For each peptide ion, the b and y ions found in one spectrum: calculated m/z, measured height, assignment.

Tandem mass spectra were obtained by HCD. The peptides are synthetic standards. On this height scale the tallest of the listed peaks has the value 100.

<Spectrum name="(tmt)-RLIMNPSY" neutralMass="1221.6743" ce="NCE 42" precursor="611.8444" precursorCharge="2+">
<mzs>182.081 269.113 366.166 372.244 386.271 429.265 477.791 499.355 612.439 743.480 857.523</mzs>
<intensities>26 20 13 18 28 57 19 11 14 27 100</intensities>
<ion>"y1" "y2" "y3" "b4++" "b1" "b5++" "b6++" "b2" "b3" "b4" "b5"</ion>
</Spectrum>

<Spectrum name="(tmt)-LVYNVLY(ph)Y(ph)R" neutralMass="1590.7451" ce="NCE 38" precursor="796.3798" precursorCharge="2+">
<mzs>175.119 343.254 418.149 442.323 605.386 661.178 719.429 774.262 818.497 873.331 931.581 987.374 1150.437 1174.611 1249.505 1417.641</mzs>
<intensities>36 100 10 59 20 10 43 14 38 12 18 10 26 10 19 5</intensities>
<ion>"y1" "b1" "y2" "b2" "b3" "y3" "b4" "y4" "b5" "y5" "b6" "y6" "y7" "b7" "y8" "b8"</ion>
</Spectrum>

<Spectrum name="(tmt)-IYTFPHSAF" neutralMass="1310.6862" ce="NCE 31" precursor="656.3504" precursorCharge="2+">
<mzs>166.086 343.254 461.214 494.776 506.318 538.292 558.267 573.811 607.365 705.336 754.434 851.486 988.545</mzs>
<intensities>3 5 4 42 4 36 11 12 28 1 100 6 5</intensities>
<ion>"y1" "b1" "y4" "b6++" "b2" "b7++" "y5" "b8++" "b3" "y6" "b4" "b5" "b6"</ion>
</Spectrum>

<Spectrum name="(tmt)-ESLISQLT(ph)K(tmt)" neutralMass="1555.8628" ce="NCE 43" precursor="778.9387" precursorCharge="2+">
<mzs>359.213 376.276 446.245 559.329 672.413 759.445 887.504 1000.588</mzs>
<intensities>86 100 98 97 44 25 19 5</intensities>
<ion>"b1" "y1" "b2" "b3" "b4" "b5" "b6" "b7"</ion>
</Spectrum>

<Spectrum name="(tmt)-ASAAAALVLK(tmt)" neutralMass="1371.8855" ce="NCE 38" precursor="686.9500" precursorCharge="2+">
<mzs>301.207 376.276 388.239 459.276 489.360 530.314 588.428 601.351 672.388 701.512 772.549 785.472 843.586 884.540 914.624 985.661 997.624 1072.693</mzs>
<intensities>49 96 45 49 80 65 46 70 100 34 31 84 26 52 19 9 15 19</intensities>
<ion>"b1" "y1" "b2" "b3" "y2" "b4" "y3" "b5" "b6" "y4" "y5" "b7" "y6" "b8" "y7" "y8" "b9" "y9"</ion>
</Spectrum>

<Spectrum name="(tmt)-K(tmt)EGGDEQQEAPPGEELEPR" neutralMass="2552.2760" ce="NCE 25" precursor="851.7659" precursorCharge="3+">
<mzs>272.172 473.274 512.259 514.298 537.795 601.825 665.854 730.375 765.894 814.420 829.405 926.458 955.978 1020.500 1023.511 1094.548 1141.563 1223.590 1530.780</mzs>
<intensities>17 17 31 3 7 7 14 41 100 7 3 7 3 3 55 14 17 7 14</intensities>
<ion>"y2" "b5++" "y9++" "y4" "b6++" "b7++" "b8++" "b9++" "b10++" "b11++" "y7" "y8" "b14++" "b15++" "y9" "y10" "b17++" "y11" "b10"</ion>
</Spectrum>

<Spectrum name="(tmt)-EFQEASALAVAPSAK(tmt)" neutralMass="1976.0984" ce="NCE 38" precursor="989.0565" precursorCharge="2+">
<mzs>359.213 376.276 447.313 506.281 534.345 631.398 634.340 702.435 763.382 801.503 834.419 872.540 921.452 985.624 992.489 1056.661 1105.573 1143.693 1176.610 1214.731 1275.678 1346.715</mzs>
<intensities>39 43 17 22 8 100 27 45 34 13 23 12 25 5 27 3 22 4 20 2 10 4</intensities>
<ion>"b1" "y1" "y2" "b2" "y3" "y4" "b3" "y5" "b4" "y6" "b5" "y7" "b6" "y8" "b7" "y9" "b8" "y10" "b9" "y11" "b10" "b11"</ion>
</Spectrum>

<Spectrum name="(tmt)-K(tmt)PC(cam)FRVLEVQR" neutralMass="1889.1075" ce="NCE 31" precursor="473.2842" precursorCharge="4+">
<mzs>175.119 294.218 303.178 383.232 402.246 416.255 422.759 435.236 453.949 496.294 496.964 529.986 531.289 572.673 587.428 644.373 652.351 743.441 744.942 794.476</mzs>
<intensities>60 75 6 33 29 5 39 5 6 19 76 27 37 51 7 30 100 26 16 8</intensities>
<ion>"y1" "b1++" "y2" "b5+++" "y3" "b6+++" "b3++" "y10+++" "b7+++" "b4++" "b8+++" "b9+++" "y4" "b10+++" "b1" "y5" "y10++" "y6" "b8++" "b9++"</ion>
</Spectrum>

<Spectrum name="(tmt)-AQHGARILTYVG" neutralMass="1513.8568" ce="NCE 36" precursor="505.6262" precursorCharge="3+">
<mzs>175.108 283.666 301.207 312.177 425.746 429.266 482.288 538.830 589.354 670.885 949.547 1177.700</mzs>
<intensities>16 2 5 2 12 8 6 22 100 61 2 2</intensities>
<ion>"y2" "b3++" "b1" "b4++" "b6++" "b2" "b7++" "b8++" "b9++" "b10++" "y9" "b9"</ion>
</Spectrum>

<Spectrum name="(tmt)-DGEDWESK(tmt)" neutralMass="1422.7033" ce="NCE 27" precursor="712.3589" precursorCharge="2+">
<mzs>345.197 376.276 463.308 531.261 592.350 646.288 778.430 832.367 893.457 961.410 1048.442 1079.521</mzs>
<intensities>29 13 29 14 8 100 71 10 10 20 10 14</intensities>
<ion>"b1" "y1" "y2" "b3" "y3" "b4" "y4" "b5" "y5" "b6" "b7" "y7"</ion>
</Spectrum>